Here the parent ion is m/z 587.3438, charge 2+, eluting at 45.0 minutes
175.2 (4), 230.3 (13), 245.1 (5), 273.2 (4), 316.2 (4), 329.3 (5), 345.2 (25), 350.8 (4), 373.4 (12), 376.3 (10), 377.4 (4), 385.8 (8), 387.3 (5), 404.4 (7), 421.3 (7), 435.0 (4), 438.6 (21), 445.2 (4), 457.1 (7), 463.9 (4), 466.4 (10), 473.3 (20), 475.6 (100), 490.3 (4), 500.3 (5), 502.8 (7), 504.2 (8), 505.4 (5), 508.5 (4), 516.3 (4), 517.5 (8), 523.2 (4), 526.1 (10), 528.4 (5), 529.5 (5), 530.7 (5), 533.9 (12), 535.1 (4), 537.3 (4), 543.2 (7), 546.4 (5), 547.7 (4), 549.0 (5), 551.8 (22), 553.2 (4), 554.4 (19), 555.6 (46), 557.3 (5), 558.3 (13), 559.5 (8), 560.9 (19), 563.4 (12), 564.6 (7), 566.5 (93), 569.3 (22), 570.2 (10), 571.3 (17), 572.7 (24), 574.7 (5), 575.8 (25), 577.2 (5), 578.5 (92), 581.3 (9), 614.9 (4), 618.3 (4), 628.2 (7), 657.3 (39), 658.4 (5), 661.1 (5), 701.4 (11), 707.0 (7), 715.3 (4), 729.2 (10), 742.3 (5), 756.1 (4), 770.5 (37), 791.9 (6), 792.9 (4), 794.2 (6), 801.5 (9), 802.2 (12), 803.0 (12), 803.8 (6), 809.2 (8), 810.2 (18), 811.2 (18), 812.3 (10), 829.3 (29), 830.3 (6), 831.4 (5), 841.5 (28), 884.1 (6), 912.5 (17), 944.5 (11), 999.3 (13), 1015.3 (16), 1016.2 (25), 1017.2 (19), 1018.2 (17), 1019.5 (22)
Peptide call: [+229.1629]-DQLAIAASR [0.99]
Chemical formula: C47[13C]4H89N14[15N]O16
Precursor error: +1.2 ppm
Intensity explained: 30%
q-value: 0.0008
Protein match: Zinc fingers and homeoboxes protein 2 (ZHX2, Q9Y6X8)
Residues: 509-517
Marked peaks: 175.2 (y(1) +R), 701.4 (y(7)), 829.3 (y(8) +Q), 345.2 (b(1) +[+229.1629]-D), 473.3 (b(2) +Q), 657.3 (b(4) +LA), 770.5 (b(5) +I), 841.5 (b(6) +A), 912.5 (b(7) +A), 245.1 (y(2)-17), 316.2 (y(3)-17), 387.3 (y(4)-17), 571.3 (y(6)-17), 569.3 (b(3)-17), 445.2 (a(2)), 558.3 (a(3)), 578.5 (precursor-18(2+)), 570.2 (b(3)-17 iso1), 658.4 (b(4) iso1), 830.3 (y(8) iso1)

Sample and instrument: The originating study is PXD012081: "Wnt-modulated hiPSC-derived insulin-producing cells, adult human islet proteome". This sample is of Homo sapiens origin. The sample: run type: fraction series; material: hiPSC-derived pancreatic endocrine cells and adult pancreatic islets (mixed in TMT pool); extract: basic pH reversed-phase peptide fraction. Digestion protease: trypsin. Spectra from Orbitrap Fusion, fragmentation method CID. The fragment scans are low resolution (about ±0.5 m/z).